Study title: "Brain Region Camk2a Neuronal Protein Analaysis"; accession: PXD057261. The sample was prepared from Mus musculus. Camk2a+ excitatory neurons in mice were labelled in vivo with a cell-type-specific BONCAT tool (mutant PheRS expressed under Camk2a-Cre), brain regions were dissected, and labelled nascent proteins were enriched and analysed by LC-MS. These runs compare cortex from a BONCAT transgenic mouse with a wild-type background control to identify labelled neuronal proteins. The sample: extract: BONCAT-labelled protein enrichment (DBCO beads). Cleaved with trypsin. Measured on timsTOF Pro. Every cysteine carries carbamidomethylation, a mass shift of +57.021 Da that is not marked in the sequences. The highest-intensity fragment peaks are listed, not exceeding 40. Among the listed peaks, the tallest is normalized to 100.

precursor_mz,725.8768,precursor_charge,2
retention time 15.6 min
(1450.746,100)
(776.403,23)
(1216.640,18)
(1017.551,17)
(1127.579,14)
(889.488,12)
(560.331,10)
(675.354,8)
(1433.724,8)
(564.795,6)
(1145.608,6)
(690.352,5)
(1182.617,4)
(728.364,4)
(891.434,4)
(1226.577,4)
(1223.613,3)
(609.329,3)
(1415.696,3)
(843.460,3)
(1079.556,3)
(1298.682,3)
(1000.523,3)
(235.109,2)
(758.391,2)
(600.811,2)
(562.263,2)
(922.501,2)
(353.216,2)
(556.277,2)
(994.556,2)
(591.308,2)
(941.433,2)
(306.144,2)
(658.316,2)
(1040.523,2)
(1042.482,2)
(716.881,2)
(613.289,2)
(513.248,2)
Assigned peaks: 235.11 b(2)+, 306.14 b(3)+, 560.33 y(4)+, 562.26 b(5)+, 564.80 y(9)-NH3++, 658.32 b(6)-NH3+, 675.35 b(6)+, 690.35 y(11)++, 716.88 precursor-H2O++, 758.39 b(7)-H2O+, 776.40 b(7)+, 889.49 y(7)+, 891.43 b(8)+, 1000.52 y(8)-NH3+, 1017.55 y(8)+, 1127.58 y(9)-H2O+, 1145.61 y(9)+, 1216.64 y(10)+, 1450.75 precursor+
Potential peptides:
1) AYAQQLTDWAKR	very strong
Calculated mass: 1449.7365 Da; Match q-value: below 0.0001; From protein: Protein kinase C and casein kinase substrate in neurons protein 1 (Pacsin1, Q61644); Residues the ladder does not order: W9-R12